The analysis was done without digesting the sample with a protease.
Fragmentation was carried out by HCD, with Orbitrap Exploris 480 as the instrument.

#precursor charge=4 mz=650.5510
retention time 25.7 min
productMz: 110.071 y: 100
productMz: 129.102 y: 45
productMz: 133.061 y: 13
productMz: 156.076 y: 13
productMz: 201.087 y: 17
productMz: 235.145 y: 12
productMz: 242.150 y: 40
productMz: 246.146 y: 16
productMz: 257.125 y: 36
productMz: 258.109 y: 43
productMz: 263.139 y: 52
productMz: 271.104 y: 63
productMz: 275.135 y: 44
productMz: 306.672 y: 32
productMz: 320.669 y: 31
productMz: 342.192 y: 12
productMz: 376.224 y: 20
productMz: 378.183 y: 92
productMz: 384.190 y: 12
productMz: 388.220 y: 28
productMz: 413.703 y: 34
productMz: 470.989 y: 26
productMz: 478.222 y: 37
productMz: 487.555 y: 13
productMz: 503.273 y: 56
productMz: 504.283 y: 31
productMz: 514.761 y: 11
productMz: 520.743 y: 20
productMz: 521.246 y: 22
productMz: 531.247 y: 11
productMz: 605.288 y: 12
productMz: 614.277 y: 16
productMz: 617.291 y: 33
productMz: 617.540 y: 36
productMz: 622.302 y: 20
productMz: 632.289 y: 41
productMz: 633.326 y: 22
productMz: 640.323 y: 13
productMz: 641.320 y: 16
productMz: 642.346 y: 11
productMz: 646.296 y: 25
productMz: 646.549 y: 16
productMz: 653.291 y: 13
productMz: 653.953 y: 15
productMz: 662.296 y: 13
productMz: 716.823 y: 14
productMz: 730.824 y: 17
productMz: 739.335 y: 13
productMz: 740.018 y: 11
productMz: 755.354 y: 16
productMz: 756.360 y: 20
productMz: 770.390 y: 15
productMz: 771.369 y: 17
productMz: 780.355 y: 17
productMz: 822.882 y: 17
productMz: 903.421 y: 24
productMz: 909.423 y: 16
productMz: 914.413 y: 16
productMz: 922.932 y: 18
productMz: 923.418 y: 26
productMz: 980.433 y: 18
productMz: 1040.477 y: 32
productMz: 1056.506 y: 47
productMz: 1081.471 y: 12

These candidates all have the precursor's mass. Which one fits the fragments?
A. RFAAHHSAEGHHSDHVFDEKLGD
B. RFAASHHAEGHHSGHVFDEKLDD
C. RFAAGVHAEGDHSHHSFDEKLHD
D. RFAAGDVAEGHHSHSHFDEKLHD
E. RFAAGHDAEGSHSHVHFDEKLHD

Option E. How many b and y ions does each candidate match? 0 for A, 0 for B, 7 for C, 10 for D and 23 for E.

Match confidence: very strong
Peak identities: imm. H = 110.071, int(AE) = 201.087, int(AEG) = 258.109, y2 = 271.104, b6++ = 320.669, b7++ = 378.183, y3 = 384.190, b8++ = 413.703, b9++ = 478.222, b14+++ = 487.555, b5 = 503.273, y8++ = 520.743, y8++ isotope = 521.246, b6 = 640.323, y5 = 641.320, precursor-NH3++++ = 646.296, precursor-NH3++++ isotope = 646.549, b13-H2O++ = 653.291, y17+++ = 653.953, b13++ = 662.296, b14++ = 730.824, b20+++ = 739.335, b7 = 755.354, y6 = 756.360, b15++ = 780.355, y14++ = 822.882, y7 = 903.421, y16-NH3++ = 914.413, y16++ = 922.932, y17++ = 980.433, y8 = 1040.477, b11-H2O = 1081.471